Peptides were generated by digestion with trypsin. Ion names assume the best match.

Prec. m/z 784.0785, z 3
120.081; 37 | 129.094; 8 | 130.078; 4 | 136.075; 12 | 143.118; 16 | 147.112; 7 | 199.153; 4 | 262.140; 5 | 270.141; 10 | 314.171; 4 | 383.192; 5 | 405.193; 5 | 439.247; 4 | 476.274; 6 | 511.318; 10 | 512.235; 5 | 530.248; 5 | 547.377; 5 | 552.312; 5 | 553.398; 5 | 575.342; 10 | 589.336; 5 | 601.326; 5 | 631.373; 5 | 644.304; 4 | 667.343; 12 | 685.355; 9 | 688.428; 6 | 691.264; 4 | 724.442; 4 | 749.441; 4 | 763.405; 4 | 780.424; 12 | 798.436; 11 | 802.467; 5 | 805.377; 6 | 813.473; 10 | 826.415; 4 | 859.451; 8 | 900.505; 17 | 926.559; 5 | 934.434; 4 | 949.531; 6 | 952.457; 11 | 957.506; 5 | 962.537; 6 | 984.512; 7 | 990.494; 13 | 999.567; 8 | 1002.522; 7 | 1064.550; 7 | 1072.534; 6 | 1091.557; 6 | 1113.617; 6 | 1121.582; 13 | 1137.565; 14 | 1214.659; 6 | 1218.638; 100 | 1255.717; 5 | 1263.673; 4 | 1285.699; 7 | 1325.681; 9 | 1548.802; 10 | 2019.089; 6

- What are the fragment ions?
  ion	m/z
Imm-F	120.081
y8	900.505
a2	143.118
b8	952.457
y5	575.342
y9	999.567
y1	147.112
y12	1285.699
b7	805.377
y6	688.428
y10	1113.617
y4	476.274
y11	1214.659
b4-H2O	383.192
b8-H2O	934.434

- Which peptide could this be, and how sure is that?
  AVTEFEQFIATNVDPLVELSK
Confidence: 0.95